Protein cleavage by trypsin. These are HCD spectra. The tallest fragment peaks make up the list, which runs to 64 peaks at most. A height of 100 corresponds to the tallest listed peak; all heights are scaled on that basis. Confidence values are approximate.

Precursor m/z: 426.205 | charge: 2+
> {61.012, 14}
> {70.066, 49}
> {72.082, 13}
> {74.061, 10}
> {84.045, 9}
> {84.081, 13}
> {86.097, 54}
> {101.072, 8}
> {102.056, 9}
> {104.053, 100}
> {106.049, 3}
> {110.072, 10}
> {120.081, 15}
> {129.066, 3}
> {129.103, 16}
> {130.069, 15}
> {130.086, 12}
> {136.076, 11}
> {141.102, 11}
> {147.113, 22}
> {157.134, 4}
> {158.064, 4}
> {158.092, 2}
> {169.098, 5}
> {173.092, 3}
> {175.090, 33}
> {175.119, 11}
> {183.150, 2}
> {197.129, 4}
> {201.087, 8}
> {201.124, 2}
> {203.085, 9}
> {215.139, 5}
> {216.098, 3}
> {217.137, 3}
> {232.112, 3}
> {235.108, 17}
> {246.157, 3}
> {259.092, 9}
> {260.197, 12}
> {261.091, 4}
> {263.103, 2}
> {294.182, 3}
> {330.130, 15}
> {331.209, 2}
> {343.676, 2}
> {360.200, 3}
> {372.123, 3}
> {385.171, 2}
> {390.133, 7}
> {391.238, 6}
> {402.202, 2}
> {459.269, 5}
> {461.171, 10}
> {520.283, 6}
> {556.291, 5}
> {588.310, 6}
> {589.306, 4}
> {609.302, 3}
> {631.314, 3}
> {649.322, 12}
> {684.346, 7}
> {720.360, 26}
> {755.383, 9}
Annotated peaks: 104.053 is immonium M; 86.097 is immonium L/I; 175.090 is a2; 720.360 is y6; 147.113 is y1; 129.103 is y1-18; 330.130 is internal AEE; 84.081 is immonium K-17; 260.197 is y2; 130.086 is y1-17; 649.322 is y5; 461.171 is b4; 203.085 is b2; 259.092 is internal EE; 84.045 is immonium E-18; 102.056 is immonium E; 201.087 is internal AE; 390.133 is internal EEM; 391.238 is y3; 520.283 is y4; 261.091 is internal EM; 173.092 is internal AE-28; 372.123 is internal EEM-18; 631.314 is y5-18
Peptide candidates:
1. MAEEMIK (99%)
Mods: none; Formula: C35H62N8O12S2; Calculated monoisotopic mass: 850.3929 Da; Matched intensity: 58%